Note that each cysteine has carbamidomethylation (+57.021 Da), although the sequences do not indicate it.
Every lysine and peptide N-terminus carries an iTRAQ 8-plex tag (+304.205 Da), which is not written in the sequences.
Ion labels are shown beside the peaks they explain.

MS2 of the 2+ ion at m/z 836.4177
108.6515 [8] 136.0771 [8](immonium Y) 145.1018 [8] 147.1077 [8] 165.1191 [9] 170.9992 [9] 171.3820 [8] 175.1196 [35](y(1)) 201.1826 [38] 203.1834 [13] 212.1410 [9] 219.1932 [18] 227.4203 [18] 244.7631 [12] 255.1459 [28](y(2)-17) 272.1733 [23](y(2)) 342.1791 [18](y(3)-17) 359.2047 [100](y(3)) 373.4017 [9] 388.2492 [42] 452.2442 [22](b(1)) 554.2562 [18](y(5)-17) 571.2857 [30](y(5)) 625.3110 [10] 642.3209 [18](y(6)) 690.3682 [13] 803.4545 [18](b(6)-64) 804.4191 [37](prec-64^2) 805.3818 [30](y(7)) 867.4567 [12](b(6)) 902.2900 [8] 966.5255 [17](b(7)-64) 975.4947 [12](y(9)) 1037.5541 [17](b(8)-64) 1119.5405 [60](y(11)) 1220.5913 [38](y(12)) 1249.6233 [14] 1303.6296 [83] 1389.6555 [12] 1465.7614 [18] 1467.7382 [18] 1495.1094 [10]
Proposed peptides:
* M[Oxidation]TGSGIYAPDSPR (confidence 0.99)
Modifications: oxidation on M1; Chemical formula: C64[13C]7H114N19[15N]O24S; Calculated mass: 1670.8241 Da; Intensity explained: 58%; Bond coverage: 9 of 12; Observed mass: 1670.821 Da

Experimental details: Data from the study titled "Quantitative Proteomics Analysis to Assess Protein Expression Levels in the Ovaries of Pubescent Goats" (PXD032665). Origin (species): Capra hircus. The proteins underwent trypsin digestion. MS instrument: Q Exactive HF.